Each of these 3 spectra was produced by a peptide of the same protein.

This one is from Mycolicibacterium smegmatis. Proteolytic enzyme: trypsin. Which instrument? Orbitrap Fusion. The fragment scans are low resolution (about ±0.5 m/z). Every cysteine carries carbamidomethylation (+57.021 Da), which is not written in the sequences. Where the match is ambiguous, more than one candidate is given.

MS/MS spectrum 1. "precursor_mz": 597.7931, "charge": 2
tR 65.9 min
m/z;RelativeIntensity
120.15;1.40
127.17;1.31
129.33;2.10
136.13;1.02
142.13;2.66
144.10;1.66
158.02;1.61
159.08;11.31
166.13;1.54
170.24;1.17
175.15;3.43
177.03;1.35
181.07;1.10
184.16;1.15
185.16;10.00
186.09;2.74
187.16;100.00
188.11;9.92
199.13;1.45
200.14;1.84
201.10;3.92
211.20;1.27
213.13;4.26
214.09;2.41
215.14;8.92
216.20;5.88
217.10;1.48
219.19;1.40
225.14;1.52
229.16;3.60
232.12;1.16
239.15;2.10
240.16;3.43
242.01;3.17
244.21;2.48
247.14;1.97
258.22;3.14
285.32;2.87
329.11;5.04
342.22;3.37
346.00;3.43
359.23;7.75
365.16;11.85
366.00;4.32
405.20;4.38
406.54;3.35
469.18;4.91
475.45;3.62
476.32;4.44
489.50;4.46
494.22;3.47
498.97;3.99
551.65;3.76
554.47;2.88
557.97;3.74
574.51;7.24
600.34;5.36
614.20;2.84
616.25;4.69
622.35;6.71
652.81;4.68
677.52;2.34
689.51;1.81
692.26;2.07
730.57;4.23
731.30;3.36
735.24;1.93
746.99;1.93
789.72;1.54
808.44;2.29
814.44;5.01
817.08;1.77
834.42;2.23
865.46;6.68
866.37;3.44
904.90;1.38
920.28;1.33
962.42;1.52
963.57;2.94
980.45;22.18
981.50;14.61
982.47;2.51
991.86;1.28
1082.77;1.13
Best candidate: TLDGWQEFAK
Assignment confidence: confident
Next best: n/a
Assignments: 365.16 (y3 +FAK); 494.22 (y4 +E); 622.35 (y5 +Q); 808.44 (y6 +W); 865.46 (y7 +G); 980.45 (y8 +D); 215.14 (b2 +TL); 201.10 (y2-NH3); 476.32 (y4-H2O); 187.16 (a2); 359.23 (a4); 159.08 (immonium W); 866.37 (y7 13C); 981.50 (y8 13C)

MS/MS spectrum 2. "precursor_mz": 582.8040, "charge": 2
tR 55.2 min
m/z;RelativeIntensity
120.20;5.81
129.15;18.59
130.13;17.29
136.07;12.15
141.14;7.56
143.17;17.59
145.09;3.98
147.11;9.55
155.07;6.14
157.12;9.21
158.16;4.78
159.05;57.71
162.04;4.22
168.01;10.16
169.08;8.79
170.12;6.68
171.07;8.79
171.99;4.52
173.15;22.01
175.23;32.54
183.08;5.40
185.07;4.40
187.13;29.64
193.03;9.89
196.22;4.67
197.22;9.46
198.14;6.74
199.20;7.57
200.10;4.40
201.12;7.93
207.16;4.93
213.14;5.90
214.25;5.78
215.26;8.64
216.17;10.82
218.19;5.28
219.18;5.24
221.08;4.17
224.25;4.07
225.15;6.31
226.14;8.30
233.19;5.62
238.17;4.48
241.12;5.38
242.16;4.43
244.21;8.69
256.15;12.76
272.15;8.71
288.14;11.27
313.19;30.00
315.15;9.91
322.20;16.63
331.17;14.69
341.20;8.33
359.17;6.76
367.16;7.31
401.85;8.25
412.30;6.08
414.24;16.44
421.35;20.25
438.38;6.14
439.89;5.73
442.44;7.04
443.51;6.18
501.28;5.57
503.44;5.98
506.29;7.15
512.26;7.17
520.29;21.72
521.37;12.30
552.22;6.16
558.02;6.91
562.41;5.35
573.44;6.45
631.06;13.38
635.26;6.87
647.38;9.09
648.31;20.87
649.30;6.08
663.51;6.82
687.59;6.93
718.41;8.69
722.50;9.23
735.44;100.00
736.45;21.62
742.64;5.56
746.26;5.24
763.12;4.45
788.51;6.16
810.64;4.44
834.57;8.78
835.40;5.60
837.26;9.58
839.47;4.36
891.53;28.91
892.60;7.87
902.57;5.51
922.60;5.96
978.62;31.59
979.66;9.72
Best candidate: DASGVSQVVFR
Assignment confidence: confident
Next best: n/a
Assignments: 175.23 (y1 +R); 322.20 (y2 +F); 421.35 (y3 +V); 520.29 (y4 +V); 648.31 (y5 +Q); 735.44 (y6 +S); 834.57 (y7 +V); 891.53 (y8 +G); 978.62 (y9 +S); 187.13 (b2 +DA); 331.17 (b4 +SG); 157.12 (y1-H2O); 718.41 (y6-NH3); 256.15 (b3-H2O); 313.19 (b4-H2O); 412.30 (b5-H2O); 159.05 (a2); 120.20 (immonium F); 649.30 (y5 13C); 736.45 (y6 13C); 835.40 (y7 13C); 892.60 (y8 13C); 979.66 (y9 13C)

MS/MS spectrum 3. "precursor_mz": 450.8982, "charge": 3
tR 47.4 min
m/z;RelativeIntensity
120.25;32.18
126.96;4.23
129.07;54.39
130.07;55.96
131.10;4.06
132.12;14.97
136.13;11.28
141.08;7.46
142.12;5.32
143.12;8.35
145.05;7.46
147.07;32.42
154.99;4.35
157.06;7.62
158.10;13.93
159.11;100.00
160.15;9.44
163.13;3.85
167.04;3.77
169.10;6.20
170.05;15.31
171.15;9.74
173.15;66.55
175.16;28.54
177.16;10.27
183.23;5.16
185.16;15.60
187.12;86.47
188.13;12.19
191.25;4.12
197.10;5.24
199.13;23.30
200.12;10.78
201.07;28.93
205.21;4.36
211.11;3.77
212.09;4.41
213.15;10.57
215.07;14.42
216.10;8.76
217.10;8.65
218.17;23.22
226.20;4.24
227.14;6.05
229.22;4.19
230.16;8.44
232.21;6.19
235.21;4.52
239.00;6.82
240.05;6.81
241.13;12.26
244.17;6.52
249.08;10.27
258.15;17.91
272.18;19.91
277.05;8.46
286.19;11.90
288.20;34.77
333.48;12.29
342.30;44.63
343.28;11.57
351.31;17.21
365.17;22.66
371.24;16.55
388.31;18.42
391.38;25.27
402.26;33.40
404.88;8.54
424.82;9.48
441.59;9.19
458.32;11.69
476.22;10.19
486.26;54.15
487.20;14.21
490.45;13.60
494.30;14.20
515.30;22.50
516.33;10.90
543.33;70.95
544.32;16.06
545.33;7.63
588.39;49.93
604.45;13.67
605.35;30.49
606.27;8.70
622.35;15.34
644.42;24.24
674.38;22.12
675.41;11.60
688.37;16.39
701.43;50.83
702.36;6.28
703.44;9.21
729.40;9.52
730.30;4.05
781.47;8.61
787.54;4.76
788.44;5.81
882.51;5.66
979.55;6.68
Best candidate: RTLDGWQEFAK
Assignment confidence: confident
Next best: n/a
Assignments: 147.07 (y1 +K); 218.17 (y2 +A); 183.23 (y3++ +F); 494.30 (y4 +E); 622.35 (y5 +Q); 404.88 (y6++ +W); 258.15 (b2 +RT); 371.24 (b3 +L); 486.26 (b4 +D); 543.33 (b5 +G); 272.18 (b5++); 729.40 (b6 +W); 476.22 (y4-H2O); 241.13 (b2-NH3); 230.16 (a2); 129.07 (a1 or y1-H2O); 130.07 (b2++ or y1-NH3); 365.17 (y3 or b6++); 120.25 (immonium F); 159.11 (immonium W); 487.20 (b4 13C); 544.32 (b5 13C); 730.30 (b6 13C)

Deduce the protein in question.
Aspartate--tRNA(Asp/Asn) ligase (aspS, A0QWN3).

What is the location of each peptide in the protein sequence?
DASGVSQVVFR (41-51), RTLDGWQEFAK (325-335), TLDGWQEFAK (326-335).

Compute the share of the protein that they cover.
The peptides include 22 of the 598 residues of the protein (4%).